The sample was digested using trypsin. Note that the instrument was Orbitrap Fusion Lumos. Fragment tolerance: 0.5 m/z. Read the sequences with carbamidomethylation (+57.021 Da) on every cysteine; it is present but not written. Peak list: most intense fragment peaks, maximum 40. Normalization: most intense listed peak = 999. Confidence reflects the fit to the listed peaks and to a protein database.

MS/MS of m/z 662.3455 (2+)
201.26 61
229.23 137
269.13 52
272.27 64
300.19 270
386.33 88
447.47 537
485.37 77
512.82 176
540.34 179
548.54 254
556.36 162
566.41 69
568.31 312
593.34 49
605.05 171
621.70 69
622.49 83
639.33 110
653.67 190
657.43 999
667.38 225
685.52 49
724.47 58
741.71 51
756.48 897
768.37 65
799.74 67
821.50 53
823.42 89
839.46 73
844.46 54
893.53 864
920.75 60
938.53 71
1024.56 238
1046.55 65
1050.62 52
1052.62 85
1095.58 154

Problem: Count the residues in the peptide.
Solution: Number of residues: 12.

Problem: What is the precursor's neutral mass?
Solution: 1322.676 Da [(m/z − 1.00728) × 2].

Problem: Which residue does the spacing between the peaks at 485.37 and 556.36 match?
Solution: The residue mass of alanine (A) is 71.04, which matches the gap of 70.99.

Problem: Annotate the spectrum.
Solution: {"201.26": "a2+", "229.23": "b2+", "300.19": "b3+", "386.33": "y3+", "447.47": "y8++", "485.37": "y4+", "512.82": "y9++", "540.34": "a5+", "548.54": "y10++", "556.36": "y5+", "568.31": "b5+", "605.05": "y11++", "639.33": "y6-H2O+ or a6+", "653.67": "prec-H2O++", "657.43": "y6+", "667.38": "b6+", "756.48": "y7+", "768.37": "b7+", "821.50": "b8-H2O+", "839.46": "b8+", "893.53": "y8+", "938.53": "b9+", "1024.56": "y9+", "1052.62": "b10+", "1095.58": "y10+"}

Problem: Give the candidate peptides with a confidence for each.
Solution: DLAMHVTAVNPR (confident)

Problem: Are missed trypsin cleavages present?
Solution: Zero missed sites.

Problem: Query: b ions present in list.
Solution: b2, b3, b5, b6, b7, b8, b9 and b10.

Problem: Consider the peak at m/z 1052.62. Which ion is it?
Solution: The peak at m/z 1052.62 is assigned to b10+, which represents the first 10 residues (DLAMHVTAVN), charge 1+.

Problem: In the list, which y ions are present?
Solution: y3, y4, y5, y6, y7, y8, y9, y10 and y11.